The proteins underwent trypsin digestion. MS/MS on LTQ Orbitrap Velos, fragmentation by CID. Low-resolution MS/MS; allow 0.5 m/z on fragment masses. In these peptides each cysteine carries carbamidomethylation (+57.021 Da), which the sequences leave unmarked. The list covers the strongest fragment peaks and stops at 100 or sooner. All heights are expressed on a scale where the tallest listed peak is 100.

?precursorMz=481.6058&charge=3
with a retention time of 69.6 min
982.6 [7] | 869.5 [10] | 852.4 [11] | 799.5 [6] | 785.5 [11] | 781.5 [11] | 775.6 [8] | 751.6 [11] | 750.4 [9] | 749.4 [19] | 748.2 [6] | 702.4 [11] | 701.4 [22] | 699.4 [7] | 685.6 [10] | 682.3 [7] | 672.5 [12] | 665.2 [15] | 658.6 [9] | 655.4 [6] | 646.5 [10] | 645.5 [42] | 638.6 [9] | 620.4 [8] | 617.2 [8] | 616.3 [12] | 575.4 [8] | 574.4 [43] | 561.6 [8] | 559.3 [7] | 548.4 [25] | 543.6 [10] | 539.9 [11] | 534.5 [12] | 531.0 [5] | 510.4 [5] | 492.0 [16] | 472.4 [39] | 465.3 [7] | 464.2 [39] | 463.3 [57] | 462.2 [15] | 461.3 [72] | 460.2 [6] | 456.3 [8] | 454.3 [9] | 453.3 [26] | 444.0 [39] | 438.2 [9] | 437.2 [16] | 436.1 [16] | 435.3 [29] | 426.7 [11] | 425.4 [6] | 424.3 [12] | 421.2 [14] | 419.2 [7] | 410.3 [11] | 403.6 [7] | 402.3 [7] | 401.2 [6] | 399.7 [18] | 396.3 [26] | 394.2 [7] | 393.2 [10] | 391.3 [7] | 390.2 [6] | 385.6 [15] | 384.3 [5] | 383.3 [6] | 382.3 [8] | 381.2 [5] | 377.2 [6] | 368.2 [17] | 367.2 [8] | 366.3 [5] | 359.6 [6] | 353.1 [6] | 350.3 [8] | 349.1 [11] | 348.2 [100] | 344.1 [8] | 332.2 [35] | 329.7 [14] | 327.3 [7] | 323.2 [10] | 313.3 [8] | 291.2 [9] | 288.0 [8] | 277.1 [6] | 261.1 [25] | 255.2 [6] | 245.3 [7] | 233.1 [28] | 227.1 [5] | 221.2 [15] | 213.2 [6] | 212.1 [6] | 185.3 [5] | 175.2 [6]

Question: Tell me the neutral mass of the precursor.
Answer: Result 1441.796 Da; calc: (m/z − 1.00728) × 3.

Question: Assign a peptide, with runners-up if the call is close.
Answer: NPDKPFVAILGGSK, secure

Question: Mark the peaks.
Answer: 348.2 y4, 461.3 y5, 574.4 y6, 645.5 y7, 444.0 y13^3, 435.3 b8^2, 548.4 b10^2, 399.7 b7^2, 492.0 b9^2, 665.2 y13^2, 462.2 y5+i, 616.3 y12^2, 323.2 y7^2, 646.5 y7+i, 869.5 b8, 291.2 y3, 575.4 y6+i, 699.4 b6, 982.6 b9, 327.3 b3, 212.1 b2

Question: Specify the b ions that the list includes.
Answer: b2, b3, b6, b7, b8, b9 and b10.

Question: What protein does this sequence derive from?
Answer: Phosphoglycerate kinase (pgk, Q1D8J0), residues 185 to 198.